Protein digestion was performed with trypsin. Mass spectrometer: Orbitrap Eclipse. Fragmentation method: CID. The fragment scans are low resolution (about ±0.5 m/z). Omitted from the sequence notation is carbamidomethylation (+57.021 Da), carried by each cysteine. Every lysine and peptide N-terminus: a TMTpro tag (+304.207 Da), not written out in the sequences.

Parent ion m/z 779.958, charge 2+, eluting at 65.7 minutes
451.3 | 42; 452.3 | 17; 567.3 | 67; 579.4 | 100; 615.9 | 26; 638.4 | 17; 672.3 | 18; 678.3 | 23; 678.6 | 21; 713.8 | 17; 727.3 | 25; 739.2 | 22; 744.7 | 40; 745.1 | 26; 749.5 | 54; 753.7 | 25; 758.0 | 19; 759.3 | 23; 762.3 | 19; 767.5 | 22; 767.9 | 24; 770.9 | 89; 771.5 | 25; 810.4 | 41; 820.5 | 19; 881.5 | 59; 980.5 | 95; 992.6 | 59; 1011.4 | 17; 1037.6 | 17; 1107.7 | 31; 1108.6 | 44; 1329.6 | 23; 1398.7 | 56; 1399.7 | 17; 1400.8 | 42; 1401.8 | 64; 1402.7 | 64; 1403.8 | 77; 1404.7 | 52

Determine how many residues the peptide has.
It has 10 residues.

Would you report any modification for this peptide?
The answer is no.

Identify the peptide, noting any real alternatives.
FDATAAVGAK
Chance of being right: 99%

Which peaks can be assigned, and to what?
451.3	y1+
579.4	y3+
678.6	y4+
749.5	y5+
820.5	y6+
992.6	y8+
1107.7	y9+
452.3	b1+
567.3	b2+
638.4	b3+
810.4	b5+
881.5	b6+
980.5	b7+
1037.6	b8+
1108.6	b9+
770.9	precursor-H2O++

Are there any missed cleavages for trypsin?
No.

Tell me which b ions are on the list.
b1, b2, b3, b5, b6, b7, b8 and b9.

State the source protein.
Mycothiol-dependent maleylpyruvate isomerase metal-binding domain-containing protein (KY5_7816, A0A291QMW9), residues 186 to 195.